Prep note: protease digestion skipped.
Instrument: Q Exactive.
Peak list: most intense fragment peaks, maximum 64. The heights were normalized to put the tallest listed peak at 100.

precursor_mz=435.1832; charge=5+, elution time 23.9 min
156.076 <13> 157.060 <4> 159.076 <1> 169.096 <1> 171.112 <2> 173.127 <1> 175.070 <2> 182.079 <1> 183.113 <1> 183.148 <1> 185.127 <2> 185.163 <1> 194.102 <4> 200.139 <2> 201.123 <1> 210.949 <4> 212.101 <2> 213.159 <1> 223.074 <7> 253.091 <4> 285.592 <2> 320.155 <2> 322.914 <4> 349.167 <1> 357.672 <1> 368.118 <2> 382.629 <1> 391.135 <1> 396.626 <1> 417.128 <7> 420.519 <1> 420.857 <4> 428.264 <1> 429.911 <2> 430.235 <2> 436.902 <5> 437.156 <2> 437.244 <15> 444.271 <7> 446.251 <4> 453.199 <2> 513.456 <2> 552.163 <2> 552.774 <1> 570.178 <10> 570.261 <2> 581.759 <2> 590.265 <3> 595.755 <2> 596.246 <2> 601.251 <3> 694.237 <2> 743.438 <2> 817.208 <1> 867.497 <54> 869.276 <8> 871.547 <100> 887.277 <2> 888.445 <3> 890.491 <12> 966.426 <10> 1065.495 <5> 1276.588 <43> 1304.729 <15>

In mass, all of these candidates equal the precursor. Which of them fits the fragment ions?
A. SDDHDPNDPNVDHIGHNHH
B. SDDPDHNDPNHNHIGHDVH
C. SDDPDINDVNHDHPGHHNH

It is A, SDDHDPNDPNVDHIGHNHH. Matched b and y ion counts: 10 for A, 5 for B and 2 for C.

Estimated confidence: 0.99
Ions assigned: 1276.59 (y11) | 156.08 (y1) | 966.43 (y8) | 570.18 (b5) | 1065.50 (y9) | 590.27 (y10++) | 601.25 (y5) | 581.76 (y10-NH3++) | 368.12 (internal DDH) | 175.07 (a2) | 552.16 (b5-H2O) | 285.59 (b5++) | 382.63 (b7-NH3++) | 357.67 (y6++) | 391.14 (b7++) | 349.17 (y6-NH3++) | 182.08 (y4+++)